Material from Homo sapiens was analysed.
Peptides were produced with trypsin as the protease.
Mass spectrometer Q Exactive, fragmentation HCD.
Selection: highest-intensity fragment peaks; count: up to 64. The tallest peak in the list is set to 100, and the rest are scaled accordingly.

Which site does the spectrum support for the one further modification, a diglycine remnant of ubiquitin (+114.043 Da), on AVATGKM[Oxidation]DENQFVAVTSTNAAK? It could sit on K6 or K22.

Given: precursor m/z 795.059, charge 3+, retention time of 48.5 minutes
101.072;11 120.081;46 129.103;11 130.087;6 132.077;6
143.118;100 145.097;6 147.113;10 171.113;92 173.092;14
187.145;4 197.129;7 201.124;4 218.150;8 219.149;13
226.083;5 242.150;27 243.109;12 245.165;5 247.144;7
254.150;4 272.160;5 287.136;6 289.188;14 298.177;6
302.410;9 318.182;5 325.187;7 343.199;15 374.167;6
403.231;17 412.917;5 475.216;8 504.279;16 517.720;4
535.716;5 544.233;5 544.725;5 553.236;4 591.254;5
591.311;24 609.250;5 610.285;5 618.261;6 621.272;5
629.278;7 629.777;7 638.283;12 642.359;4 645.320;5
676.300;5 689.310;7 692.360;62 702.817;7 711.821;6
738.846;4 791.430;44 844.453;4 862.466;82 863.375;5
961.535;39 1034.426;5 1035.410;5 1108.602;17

The assignment to K6 agrees with y7 at 692.360, y8 at 791.430 and y9 at 862.466, while the assignment to K22 does not. K6 bears the modification, and the peptide is AVATGK[GG]M[Oxidation]DENQFVAVTSTNAAK.

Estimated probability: 99%
Ion assignments:
101.072  Imm-Q
120.081  Imm-F
129.103  y1-H2O
130.087  y1-NH3
143.118  a2
145.097  y3++
147.113  y1
171.113  b2
173.092  internal AT
201.124  y2-NH3
218.150  y2
219.149  internal FV-CO
242.150  b3
243.109  internal NQ
247.144  internal FV
272.160  y3-NH3
287.136  internal TNA
289.188  y3
318.182  internal FVA
325.187  b4-H2O
343.199  b4
374.167  internal STNA
403.231  y4
504.279  y5
591.311  y6
629.278  b11-H2O++
629.777  b11-NH3++
638.283  b11++
642.359  b6
692.360  y7
702.817  b12-H2O++
711.821  b12++
791.430  y8
844.453  y9-H2O
862.466  y9
961.535  y10
1108.602  y11